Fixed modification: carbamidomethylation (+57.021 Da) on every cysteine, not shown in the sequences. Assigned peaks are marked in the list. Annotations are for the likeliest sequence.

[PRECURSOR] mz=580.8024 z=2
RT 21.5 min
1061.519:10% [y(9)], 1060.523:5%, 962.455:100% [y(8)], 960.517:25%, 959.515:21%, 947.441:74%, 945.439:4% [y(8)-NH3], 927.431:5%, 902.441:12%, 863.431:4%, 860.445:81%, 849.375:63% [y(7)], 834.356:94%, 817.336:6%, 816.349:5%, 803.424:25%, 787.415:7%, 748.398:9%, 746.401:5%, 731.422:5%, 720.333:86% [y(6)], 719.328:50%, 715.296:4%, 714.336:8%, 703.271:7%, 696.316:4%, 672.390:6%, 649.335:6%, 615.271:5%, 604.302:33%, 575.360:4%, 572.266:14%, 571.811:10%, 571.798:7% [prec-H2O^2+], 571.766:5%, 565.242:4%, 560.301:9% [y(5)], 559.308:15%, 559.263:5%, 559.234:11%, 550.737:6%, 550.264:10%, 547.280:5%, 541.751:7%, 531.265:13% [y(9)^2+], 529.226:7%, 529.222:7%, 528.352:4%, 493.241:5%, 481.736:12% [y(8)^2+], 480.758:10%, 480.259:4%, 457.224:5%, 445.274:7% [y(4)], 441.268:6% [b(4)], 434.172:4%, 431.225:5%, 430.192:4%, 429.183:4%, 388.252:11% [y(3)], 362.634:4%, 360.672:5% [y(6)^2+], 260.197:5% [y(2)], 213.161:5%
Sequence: VVLECDGQLK
Assignment confidence: near certain, 99%
Close rivals: none close
Theoretical neutral mass: 1159.5907 Da
Intensity explained: 34%
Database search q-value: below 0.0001
Order not fixed by the main ion series: L9-K10
Probably co-isolated: VLIDDGGEVSR [z=2] - y(5) 547.280, y(6) 604.302, y(7) 719.328, y(8) 834.356, y(9) 947.441, y(10) 1060.523

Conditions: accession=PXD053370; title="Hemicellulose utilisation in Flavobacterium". The sample was obtained from Flavobacterium sp. F52. Conditions of this sample: material: whole cells; medium: minimal A medium with glucose. Enzymatic digestion was performed using trypsin. Mass spectrometer used: Orbitrap Fusion.